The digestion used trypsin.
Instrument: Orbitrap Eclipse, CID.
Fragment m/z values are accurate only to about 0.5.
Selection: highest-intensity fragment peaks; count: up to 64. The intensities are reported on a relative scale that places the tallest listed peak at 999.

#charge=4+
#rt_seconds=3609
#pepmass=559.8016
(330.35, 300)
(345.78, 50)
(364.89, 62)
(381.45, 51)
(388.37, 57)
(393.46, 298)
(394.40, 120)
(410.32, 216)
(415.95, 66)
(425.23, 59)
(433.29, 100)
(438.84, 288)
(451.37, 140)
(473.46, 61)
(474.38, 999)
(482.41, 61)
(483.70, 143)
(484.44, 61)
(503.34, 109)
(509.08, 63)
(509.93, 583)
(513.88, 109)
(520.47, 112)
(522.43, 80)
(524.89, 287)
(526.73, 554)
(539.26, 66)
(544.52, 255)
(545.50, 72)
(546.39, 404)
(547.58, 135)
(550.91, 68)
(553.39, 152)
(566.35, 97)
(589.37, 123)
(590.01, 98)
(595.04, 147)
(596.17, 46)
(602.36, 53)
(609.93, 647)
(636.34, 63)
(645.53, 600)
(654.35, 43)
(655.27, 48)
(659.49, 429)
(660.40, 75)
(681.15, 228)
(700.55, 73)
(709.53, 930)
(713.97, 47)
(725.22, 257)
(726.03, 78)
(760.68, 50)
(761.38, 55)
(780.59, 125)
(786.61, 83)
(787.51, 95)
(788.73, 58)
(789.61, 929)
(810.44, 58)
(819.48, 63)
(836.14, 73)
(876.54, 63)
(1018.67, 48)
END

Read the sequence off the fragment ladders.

A precursor at m/z 559.8016 with charge 4+ means a neutral mass of 2235.177 Da.

y series, read from the C-terminus, beginning at water plus a proton (19.018):
y1 451.37: +432.35 = K(+304.21)
y2 566.35: +114.98 = D
y4 810.44: +244.09 = possibly D + E, or F + P, or L/I + M, or M(+15.99) + P (order not shown)
Taking the last y ion from MH+ leaves 1425.74 = residues not identified by this step

The b ladder begins at 1.007 (a proton) and is read from the N-terminus:
b1 433.29: +432.28 = Q with the terminal +304.21
b2 546.39: +113.10 = L/I
b3 659.49: +113.10 = L/I
b4 819.48: +159.99 = C(+57.02)
b5 876.54: +57.06 = G
b7 1018.67: +142.13 = maybe A + A

Between the cleavages of b 1018.67 and y 810.44, by the precursor mass: 408.08 = residues not identified by this step

These singly charged ions give only part of the sequence: [TMTpro]-QLLC[Carbamidomethyl]G{142.13}{408.08}{244.09}DK[TMTpro]. Read L as L or I.

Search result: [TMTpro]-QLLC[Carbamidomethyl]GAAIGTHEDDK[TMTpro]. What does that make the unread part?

AA accounts for the 142.13 gap (calc. 142.074).
IGTH accounts for the 408.08 gap (calc. 408.212).
ED accounts for the 244.09 gap (calc. 244.070).
Its calculated mass is 2235.181 Da, and the precursor gives 2235.177.

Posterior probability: 0.99
Matched peaks: {"451.37": "y1", "566.35": "y2", "810.44": "y4", "524.89": "y6++", "553.39": "y7++", "609.93": "y8++", "681.15": "y10++", "709.53": "y11++", "789.61": "y12++", "526.73": "y12+++", "433.29": "b1", "546.39": "b2", "659.49": "b3", "330.35": "b3++", "819.48": "b4", "876.54": "b5", "1018.67": "b7", "509.93": "b7++", "595.04": "b9++", "713.97": "b11++", "836.14": "b13++", "544.52": "y7-H2O++", "780.59": "y12-H2O++", "474.38": "y5++ or b6++", "645.53": "y9++ or b10++", "547.58": "b2 M+1", "660.40": "b3 M+1"}